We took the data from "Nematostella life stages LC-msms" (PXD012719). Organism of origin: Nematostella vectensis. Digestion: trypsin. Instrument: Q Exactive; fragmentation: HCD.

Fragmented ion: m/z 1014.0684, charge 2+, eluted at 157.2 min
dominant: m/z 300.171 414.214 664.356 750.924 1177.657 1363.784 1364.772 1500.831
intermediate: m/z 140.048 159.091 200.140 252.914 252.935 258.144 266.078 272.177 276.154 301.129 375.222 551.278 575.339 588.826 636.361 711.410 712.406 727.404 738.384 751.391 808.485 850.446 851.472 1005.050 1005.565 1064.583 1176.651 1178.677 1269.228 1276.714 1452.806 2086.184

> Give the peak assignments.
159.09 (imm. W); 258.14 (y2-H2O); 272.18 (a2); 276.15 (y2); 300.17 (b2); 301.13 (int WN); 375.22 (y3); 414.21 (b3); 575.34 (y5); 588.83 (b10++); 636.36 (b11-H2O++); 664.36 (b5); 750.92 (y13++); 751.39 (b6); 850.45 (b7); 851.47 (y7); 1005.05 (p-H2O++); 1005.57 (p-NH3++); 1064.58 (y9); 1176.65 (b10); 1363.78 (y12); 1452.81 (b12); 1500.83 (y13)

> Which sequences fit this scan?
IWNIHSVLNVLYSLVEK (firm, 99%)

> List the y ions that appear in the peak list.
y2, y3, y5, y7, y9, y12 and y13.

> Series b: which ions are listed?
b2, b3, b5, b6, b7, b10 and b12.